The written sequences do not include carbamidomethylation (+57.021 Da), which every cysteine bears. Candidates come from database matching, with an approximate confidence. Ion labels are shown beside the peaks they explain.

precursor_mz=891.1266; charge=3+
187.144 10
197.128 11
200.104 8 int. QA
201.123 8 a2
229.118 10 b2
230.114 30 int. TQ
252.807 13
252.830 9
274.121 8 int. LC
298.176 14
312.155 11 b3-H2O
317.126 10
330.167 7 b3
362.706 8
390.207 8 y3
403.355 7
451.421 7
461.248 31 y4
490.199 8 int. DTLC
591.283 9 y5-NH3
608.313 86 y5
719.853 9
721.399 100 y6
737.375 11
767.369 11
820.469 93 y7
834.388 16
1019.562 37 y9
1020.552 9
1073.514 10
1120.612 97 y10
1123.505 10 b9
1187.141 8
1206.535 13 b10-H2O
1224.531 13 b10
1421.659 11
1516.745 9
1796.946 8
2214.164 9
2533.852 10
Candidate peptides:
1. LDTLCDLYETLTITQAVIFANTR	99%
Modifications: only the fixed ones
Precursor mass error: +0.2 ppm

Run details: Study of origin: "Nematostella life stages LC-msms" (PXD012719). The biological source of the sample is Nematostella vectensis. The protease here was trypsin. The mass spectrometer was Q Exactive. Note that fragments of known charge are reported as if singly charged.